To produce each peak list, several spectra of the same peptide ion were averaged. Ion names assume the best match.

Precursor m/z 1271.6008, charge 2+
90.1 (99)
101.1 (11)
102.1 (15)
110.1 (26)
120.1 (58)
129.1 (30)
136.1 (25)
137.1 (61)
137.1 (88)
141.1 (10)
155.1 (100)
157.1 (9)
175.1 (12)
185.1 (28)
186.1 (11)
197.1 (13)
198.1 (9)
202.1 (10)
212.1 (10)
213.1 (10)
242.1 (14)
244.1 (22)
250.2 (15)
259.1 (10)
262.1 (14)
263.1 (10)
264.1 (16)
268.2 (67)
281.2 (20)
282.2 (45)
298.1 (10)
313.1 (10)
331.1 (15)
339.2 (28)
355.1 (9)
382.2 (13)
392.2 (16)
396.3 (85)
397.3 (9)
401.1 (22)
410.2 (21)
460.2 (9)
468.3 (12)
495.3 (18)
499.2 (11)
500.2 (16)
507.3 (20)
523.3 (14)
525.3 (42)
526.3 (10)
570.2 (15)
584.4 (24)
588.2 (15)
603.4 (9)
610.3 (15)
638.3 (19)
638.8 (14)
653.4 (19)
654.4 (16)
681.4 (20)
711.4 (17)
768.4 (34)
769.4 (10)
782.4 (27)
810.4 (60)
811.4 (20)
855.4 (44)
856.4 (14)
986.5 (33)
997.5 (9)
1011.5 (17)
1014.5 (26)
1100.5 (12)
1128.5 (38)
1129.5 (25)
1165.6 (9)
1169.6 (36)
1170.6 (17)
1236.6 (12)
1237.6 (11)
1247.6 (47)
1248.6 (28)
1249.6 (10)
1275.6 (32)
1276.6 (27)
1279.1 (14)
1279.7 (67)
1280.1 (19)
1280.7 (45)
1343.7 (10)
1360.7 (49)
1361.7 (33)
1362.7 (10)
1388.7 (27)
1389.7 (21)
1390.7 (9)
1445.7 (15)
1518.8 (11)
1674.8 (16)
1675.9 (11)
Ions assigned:
immonium F 120.1
a2 244.1
b3 401.1
y5-18 500.2
b5-17 584.4
y14^2+ 638.3
y14 1275.6
y14 isotope 1276.6
Candidate sequences:
1. N(deam)RELSAEGFNF(deam)IGTGVSGGEEGALK(deam): 0.30
2. NR(cit)ELSAEGFNF(deam)IGTGVSGGEEGALK(deam): 0.20
3. NRELSAEGFN(deam)F(deam)IGTGVSGGEEGALK(deam): 0.10
4. something else: 0.40
Same sequence; the site is what is uncertain.

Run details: Organism of origin: Escherichia coli. Fragmentation used: HCD. The fragment scans are low resolution (about ±0.5 m/z).